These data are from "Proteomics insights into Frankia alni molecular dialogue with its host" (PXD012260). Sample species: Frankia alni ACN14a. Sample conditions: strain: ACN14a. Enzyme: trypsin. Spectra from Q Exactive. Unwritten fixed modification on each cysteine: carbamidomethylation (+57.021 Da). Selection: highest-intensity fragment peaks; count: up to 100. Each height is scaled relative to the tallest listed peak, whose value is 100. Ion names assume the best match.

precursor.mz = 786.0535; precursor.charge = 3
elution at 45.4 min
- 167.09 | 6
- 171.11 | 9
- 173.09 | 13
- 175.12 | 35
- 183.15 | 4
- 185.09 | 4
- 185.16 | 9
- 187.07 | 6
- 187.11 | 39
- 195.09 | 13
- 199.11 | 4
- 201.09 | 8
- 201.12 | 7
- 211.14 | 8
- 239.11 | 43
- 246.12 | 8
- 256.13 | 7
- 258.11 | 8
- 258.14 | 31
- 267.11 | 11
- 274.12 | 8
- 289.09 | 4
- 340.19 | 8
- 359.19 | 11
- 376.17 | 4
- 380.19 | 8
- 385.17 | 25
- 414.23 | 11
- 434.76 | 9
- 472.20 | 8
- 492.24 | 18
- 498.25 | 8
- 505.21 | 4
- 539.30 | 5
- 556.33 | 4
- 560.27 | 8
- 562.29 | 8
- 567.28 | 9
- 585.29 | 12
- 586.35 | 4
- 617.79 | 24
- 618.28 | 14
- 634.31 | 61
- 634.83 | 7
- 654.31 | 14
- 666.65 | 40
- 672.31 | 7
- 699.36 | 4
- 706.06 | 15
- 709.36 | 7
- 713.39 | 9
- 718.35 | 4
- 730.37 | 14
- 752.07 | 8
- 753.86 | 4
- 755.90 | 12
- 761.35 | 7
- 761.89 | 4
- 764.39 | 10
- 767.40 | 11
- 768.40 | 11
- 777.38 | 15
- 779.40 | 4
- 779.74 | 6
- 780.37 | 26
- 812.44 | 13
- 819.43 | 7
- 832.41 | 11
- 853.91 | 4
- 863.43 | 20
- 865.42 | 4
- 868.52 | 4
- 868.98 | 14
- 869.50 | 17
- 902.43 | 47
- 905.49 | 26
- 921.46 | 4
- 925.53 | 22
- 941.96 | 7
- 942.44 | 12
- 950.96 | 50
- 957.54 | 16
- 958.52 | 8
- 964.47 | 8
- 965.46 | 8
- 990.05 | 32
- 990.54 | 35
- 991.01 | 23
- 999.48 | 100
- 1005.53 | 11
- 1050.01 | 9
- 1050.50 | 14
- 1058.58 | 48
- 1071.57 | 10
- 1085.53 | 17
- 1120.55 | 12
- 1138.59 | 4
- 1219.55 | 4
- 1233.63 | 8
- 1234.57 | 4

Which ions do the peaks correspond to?
175.12 y1; 492.24 y4; 777.38 y7; 560.27 y10++; 1234.57 y11; 617.79 y11++; 780.37 y14++; 853.91 y15++; 902.43 y16++; 950.96 y17++; 999.48 y18++; 1050.01 y19++; 1085.53 y20++; 187.11 b2; 258.14 b3; 359.19 b4; 941.96 y17-H2O++; 942.44 y17-NH3++; 779.40 b8-H2O; 258.11 int ADA; 1050.50 y19++ iso1

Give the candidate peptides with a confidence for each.
1. SVATPPPFPLDDRADAVDESTR (almost certain, 99%)

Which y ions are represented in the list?
y1, y4, y7, y10, y11, y14, y15, y16, y17, y18, y19 and y20.

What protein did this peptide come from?
Aspartate--tRNA(Asp/Asn) ligase (aspS, Q0RRF5), residues 123 to 144.

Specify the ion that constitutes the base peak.
The ion observed at m/z 999.48 is y18++. It represents the last 18 residues (PPPFPLDDRADAVDESTR), charge 2+.

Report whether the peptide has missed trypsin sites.
The missed-cleavage count is 1, with no cut after R13.